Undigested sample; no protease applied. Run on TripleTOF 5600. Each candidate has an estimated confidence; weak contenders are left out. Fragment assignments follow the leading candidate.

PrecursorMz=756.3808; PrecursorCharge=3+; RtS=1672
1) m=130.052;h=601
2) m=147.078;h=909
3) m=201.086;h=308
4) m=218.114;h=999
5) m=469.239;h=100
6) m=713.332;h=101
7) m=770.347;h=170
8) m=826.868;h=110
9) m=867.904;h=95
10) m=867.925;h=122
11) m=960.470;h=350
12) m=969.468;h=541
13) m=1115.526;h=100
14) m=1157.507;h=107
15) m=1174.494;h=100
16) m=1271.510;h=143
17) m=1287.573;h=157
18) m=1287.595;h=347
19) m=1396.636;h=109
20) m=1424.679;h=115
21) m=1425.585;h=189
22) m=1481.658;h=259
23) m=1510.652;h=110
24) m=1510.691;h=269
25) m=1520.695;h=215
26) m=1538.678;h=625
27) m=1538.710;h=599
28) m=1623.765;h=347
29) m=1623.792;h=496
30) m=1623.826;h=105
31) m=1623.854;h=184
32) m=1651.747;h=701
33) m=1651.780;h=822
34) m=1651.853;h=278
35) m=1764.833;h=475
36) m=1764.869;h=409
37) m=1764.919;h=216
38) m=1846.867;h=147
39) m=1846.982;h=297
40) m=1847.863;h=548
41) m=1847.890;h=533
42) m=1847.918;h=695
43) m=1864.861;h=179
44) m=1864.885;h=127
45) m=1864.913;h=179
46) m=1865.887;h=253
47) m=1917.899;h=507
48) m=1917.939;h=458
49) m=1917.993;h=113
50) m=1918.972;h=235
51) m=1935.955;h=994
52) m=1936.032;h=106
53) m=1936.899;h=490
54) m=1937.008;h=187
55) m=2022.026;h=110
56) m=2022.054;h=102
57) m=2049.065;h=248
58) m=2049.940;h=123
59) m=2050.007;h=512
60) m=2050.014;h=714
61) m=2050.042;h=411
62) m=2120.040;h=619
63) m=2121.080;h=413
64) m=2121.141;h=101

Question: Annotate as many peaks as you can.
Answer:
130.052 y1-NH3
147.078 y1
201.086 y2-NH3
218.114 y2
1115.526 b9
1287.573 b11
1481.658 b13
1510.691 a14
1520.695 b14-H2O
1538.678 b14
1623.765 a15
1651.780 b15
1764.833 b16
1847.890 b17-H2O
1865.887 b17
1936.899 b18
2022.026 a19
2050.014 b19
2121.080 b20

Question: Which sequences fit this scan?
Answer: LPGPHYYTWGDHGGIITAIAQ
P(correct): 99%
Lower-ranked matches: none

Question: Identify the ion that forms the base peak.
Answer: m/z: 218.114 | Ion: y2 | Description: the last 2 residues (AQ), charge 1+

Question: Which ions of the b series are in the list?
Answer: b9, b11, b13, b14, b15, b16, b17, b18, b19 and b20.

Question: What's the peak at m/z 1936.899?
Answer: The annotation at m/z 1936.899 is b18, which stands for the first 18 residues (LPGPHYYTWGDHGGIITA), charge 1+.